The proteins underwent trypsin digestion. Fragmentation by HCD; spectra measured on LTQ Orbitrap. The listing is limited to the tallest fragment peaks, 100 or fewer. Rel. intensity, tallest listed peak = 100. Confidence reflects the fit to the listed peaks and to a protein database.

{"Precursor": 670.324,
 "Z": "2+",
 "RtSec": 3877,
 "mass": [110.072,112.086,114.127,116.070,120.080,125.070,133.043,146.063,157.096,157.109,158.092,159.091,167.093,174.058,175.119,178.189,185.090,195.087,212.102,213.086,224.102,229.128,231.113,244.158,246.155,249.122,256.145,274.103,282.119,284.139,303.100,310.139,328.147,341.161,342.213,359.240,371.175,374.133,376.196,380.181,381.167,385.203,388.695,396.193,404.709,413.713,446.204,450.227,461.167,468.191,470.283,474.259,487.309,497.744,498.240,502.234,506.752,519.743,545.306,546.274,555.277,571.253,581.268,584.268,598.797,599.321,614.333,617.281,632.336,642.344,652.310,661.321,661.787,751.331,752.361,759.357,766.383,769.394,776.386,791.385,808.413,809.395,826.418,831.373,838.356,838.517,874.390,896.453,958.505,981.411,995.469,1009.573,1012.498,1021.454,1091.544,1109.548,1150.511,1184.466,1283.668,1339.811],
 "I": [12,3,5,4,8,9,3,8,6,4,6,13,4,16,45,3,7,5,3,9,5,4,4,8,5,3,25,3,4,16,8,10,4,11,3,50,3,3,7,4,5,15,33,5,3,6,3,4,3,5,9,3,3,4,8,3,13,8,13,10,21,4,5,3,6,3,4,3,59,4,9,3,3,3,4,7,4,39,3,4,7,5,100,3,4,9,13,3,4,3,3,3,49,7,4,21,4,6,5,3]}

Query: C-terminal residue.
Arginine, i.e. R.

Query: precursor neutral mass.
M = (m/z − 1.00728) × 2 = 1338.633 Da.

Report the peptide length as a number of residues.
The peptide is 12 residues long.

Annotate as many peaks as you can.
175.119 is y1 +R | 246.155 is y2 +A | 359.240 is y3 +L | 545.306 is y5 +AD | 632.336 is y6 +S | 769.394 is y7 +H | 385.203 is y7++ | 826.418 is y8 +G | 413.713 is y8++ | 1012.498 is y9 +W | 506.752 is y9++ | 1109.548 is y10 +P | 555.277 is y10++ | 598.797 is y11++ +S | 328.147 is b3 +(ac)-TSP | 571.253 is b5 +WG | 981.411 is b9 | 157.109 is y1-H2O | 158.092 is y1-NH3 | 229.128 is y2-NH3 | 342.213 is y3-NH3 | 614.333 is y6-H2O | 752.361 is y7-NH3 | 376.196 is y7-H2O++ | 808.413 is y8-H2O | 809.395 is y8-NH3 | 404.709 is y8-H2O++ | 995.469 is y9-NH3 | 497.744 is y9-H2O++ | 498.240 is y9-NH3++ | 1091.544 is y10-H2O | 546.274 is y10-H2O++ | 213.086 is b2-H2O | 310.139 is b3-H2O | 116.070 is a1 | 661.321 is p-H2O++ | 157.096 is SP-CO internal | 167.093 is GH-CO internal | 185.090 is SP internal | 195.087 is GH internal | 256.145 is PW-CO internal | 274.103 is SAD internal | 282.119 is GHS internal | 284.139 is PW internal | 341.161 is PWG internal | 381.167 is WGH internal | 110.072 is immonium H | 112.086 is immonium R-NH3 | 159.091 is immonium W

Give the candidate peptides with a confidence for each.
#1 (ac)-TSPWGHSADLAR (confidence 0.99)

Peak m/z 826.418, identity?
Identity of m/z 826.418: y8 - the last 8 residues (GHSADLAR), charge 1+.